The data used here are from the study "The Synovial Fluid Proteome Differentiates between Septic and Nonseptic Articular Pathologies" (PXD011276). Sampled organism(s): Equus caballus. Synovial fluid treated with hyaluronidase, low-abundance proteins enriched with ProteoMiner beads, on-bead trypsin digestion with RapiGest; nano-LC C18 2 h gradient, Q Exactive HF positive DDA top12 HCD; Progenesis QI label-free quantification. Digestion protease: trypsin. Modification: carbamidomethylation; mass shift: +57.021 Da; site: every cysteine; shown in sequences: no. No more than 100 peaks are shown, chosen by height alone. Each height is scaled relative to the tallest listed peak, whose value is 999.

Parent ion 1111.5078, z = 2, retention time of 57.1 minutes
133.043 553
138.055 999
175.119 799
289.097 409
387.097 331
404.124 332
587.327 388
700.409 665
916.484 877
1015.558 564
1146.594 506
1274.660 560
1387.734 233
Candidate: GDVCQDCIQMVTDIQNAVR
P(correct): 0.90
PTMs: only the fixed ones
Molecular formula: C88H148N28O33S3
Precursor error: +3.8 ppm
Matched intensity: 82%
Backbone bonds with an ion: 8 of 18
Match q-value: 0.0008
Taxon: Equus caballus
Specificity: one end was not made by the enzyme
Interpreted peaks: 175.119 [y1]; 587.327 [y5]; 700.409 [y6]; 916.484 [y8]; 1015.558 [y9]; 1146.594 [y10]; 1274.660 [y11]; 1387.734 [y12]; 289.097 [int CQ]; 404.124 [int CQD]; 133.043 [imm(C(cam))]